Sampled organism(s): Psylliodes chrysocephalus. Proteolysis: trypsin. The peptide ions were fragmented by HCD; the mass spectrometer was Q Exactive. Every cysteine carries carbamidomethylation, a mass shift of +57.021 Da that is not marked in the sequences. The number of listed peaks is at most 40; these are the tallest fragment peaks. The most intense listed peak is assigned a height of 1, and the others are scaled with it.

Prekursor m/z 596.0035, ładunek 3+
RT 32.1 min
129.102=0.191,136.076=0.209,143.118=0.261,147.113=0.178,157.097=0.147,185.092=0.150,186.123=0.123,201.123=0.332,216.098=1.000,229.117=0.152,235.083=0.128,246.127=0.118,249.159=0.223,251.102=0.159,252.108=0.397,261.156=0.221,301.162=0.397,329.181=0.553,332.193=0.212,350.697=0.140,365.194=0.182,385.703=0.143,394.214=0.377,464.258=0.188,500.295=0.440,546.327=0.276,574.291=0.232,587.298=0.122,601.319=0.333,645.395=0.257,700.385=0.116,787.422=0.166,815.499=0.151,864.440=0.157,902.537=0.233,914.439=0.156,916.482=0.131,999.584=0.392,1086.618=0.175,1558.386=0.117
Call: NHIVHVSPSGLVTIAGGK [0.99]
Calculated mass: 1784.9897 Da
Mass error: -0.6 ppm
Matched intensity: 63%
From protein: Glycerol-3-phosphate dehydrogenase (PSYICH_LOCUS5953, A0A9P0CNW8)
Position in protein: 414-431
Organism: Psylliodes chrysocephalus
Measured neutral mass: 1784.989 Da
Residues whose order the peaks leave open: N1-H2, G10-L11, T13-I14
Peak identities: y11++ = 500.295, b2+ = 252.108, b5++ = 301.162, y11+ = 999.584, b7++ = 394.214, b5+ = 601.319, int(VT) = 201.123, y6+ = 546.327, y7+ = 645.395, y10+ = 902.537, y3+ = 261.156, y4+ = 332.193, y1-H2O+ = 129.102, b4+ = 464.258, b3+ = 365.194, y1+ = 147.113, y12+ = 1086.618, b7+ = 787.422, y9+ = 815.499, int(SP) = 185.092, int(SP-CO) = 157.097, b7-NH3++ = 385.703, b6++ = 350.697, b2-NH3+ = 235.083, y2-H2O+ = 186.123, b6+ = 700.385